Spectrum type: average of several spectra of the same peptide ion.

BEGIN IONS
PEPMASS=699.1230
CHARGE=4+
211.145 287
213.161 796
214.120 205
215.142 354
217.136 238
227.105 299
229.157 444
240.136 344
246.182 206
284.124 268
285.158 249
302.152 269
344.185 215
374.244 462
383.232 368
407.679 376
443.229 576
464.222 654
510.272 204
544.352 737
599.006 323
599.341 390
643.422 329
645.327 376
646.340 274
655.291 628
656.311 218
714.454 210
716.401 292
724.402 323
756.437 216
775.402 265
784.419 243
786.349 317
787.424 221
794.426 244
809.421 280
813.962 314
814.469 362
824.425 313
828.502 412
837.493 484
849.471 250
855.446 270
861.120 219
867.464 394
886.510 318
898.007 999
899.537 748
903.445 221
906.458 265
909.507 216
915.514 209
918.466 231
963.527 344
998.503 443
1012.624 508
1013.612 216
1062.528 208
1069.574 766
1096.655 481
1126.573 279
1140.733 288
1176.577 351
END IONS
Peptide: LVAEKN(+0.98)PDMPADELEKLANAVGIGAVK, confident
Modifications: deamidation on N6
Calculated monoisotopic mass: 2792.4630 Da
Intensity explained: 48%
Backbone bonds with an ion: 17 of 26
Source protein: Arginine--tRNA ligase (argS, P11875)
Protein's organism: Escherichia coli
Order not fixed by the main ion series: L1-V2, A3-E4, K5-N6, P7-D8, E13-E15, G22-I23, G24-A25, V26-K27
Peak assignments: {"y2": 246.18, "y4": 374.24, "y6": 544.35, "y7": 643.42, "y8": 714.45, "y9": 828.50, "y10": 899.54, "y11": 1012.62, "y12": 1140.73, "y15²⁺": 756.44, "y16²⁺": 813.96, "y17²⁺": 849.47, "y18²⁺": 898.01, "y18³⁺": 599.01, "y19²⁺": 963.53, "y21²⁺": 1069.57, "y23³⁺": 794.43, "y25³⁺": 861.12, "b2": 213.16, "y2-NH3": 229.16, "internal PAD": 284.12, "internal NAV": 285.16, "internal PADELE": 655.29, "y18³⁺ isotope": 599.34, "y16²⁺ isotope": 814.47, "y11 isotope": 1013.61}

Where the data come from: The material is from Escherichia coli. Peptide fragmentation: HCD.